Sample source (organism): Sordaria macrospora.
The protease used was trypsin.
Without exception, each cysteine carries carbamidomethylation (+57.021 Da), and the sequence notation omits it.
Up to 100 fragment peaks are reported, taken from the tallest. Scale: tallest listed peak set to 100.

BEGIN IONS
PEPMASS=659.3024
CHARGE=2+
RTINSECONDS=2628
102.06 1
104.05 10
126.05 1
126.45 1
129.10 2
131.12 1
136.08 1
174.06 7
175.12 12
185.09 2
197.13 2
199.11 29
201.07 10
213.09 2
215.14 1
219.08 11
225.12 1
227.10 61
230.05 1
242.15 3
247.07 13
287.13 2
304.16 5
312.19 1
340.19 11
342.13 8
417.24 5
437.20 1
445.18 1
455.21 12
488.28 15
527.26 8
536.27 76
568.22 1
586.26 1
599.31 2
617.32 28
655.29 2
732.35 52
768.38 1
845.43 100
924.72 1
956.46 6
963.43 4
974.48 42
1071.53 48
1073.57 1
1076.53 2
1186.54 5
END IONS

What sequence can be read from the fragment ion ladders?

Precursor (2+) at m/z 659.3024: neutral mass 1316.590 Da.

For the y series, read from the C-terminus and start from water plus a proton (19.018):
y1 175.12: +156.10 = R
y2 304.16: +129.04 = E
y3 417.24: +113.08 = L/I
y4 488.28: +71.04 = A
y5 617.32: +129.04 = E
y6 732.35: +115.03 = D
y7 845.43: +113.08 = L/I
y8 974.48: +129.05 = E
y9 1071.53: +97.05 = P
Mass difference, last y ion to MH+: 246.07 = a mass that would fit D + M

Partial sequence: <246.07>PELDEALER. Each L may be isoleucine.

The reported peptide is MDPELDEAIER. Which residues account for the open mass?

Gap 246.07 -> MD (246.067)
Peptide mass: 1316.592 Da (calculated).

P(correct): 0.99
Fragment matches:
* 102.06 = imm E
* 104.05 = imm M
* 175.12 = y1
* 185.09 = internal-DP-28
* 199.11 = internal-PE-28
* 213.09 = internal-DP
* 219.08 = a2
* 227.10 = internal-PE
* 247.07 = b2
* 287.13 = y2-17
* 304.16 = y2
* 340.19 = internal-PEL
* 342.13 = internal-DPE
* 417.24 = y3
* 455.21 = internal-DPEL
* 488.28 = y4
* 527.26 = y9-18^2+
* 536.27 = y9^2+
* 599.31 = y5-18
* 617.32 = y5
* 655.29 = internal-PELDEA
* 732.35 = y6
* 845.43 = y7
* 956.46 = y8-18
* 974.48 = y8
* 1071.53 = y9